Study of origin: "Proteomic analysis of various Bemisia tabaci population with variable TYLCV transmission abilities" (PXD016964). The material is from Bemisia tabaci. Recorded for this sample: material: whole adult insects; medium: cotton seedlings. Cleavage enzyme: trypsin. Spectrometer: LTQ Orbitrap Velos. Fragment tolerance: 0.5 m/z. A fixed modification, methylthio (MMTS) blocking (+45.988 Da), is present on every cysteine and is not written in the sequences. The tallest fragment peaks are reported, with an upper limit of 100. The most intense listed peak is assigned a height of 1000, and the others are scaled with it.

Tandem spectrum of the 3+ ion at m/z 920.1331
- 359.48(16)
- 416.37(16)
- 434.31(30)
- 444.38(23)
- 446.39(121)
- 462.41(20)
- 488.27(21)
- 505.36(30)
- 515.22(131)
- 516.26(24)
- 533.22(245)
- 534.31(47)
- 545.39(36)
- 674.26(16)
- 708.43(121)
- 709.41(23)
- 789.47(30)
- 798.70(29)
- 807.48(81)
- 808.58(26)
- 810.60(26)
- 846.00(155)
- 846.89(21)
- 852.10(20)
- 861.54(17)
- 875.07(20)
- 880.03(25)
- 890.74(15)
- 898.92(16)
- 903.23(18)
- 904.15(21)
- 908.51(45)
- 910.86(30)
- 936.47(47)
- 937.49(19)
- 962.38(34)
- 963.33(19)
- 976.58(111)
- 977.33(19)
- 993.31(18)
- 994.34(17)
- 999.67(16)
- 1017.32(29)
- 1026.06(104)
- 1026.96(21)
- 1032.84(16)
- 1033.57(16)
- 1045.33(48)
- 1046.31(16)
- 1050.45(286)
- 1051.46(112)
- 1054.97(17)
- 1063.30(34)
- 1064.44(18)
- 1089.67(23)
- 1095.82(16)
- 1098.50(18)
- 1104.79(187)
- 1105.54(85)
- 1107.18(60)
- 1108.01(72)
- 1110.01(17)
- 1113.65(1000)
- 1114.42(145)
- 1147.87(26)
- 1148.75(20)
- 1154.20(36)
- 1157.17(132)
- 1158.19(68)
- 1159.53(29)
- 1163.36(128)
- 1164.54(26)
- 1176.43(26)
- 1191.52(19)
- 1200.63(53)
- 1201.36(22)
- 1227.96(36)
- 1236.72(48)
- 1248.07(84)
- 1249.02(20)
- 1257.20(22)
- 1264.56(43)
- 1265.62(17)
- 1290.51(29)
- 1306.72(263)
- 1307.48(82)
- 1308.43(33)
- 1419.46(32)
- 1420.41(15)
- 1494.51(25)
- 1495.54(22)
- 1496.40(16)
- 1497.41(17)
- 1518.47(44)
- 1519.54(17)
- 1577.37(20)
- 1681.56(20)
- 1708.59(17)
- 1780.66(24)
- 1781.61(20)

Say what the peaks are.
* 446.39 = y4
* 545.39 = y5
* 708.43 = y6
* 807.48 = y7
* 936.47 = y8
* 1050.45 = y9
* 1264.56 = y11
* 1113.65 = y20^2
* 1236.72 = y22^2
* 434.31 = b5
* 533.22 = b6
* 1494.51 = b15
* 976.58 = b19^2
* 1026.06 = b20^2
* 1157.17 = b22^2
* 1200.63 = b23^2
* 1257.20 = b24^2
* 1306.72 = b25^2
* 515.22 = b6-H2O
* 1290.51 = b13-H2O
* 846.00 = b17-H2O^2
* 1248.07 = b24-H2O^2
* 1104.79 = y20-H2O^2 or y20-NH3^2
* 1163.36 = y21^2 or y10
* 516.26 = b6-H2O isotope
* 534.31 = b6 isotope
* 709.41 = y6 isotope
* 808.58 = y7 isotope
* 937.49 = y8 isotope
* 1051.46 = y9 isotope
* 1265.62 = y11 isotope
* 1495.54 = b15 isotope

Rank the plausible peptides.
1. ASGAFVPESFDSLGETINEVYVSLVK, 0.99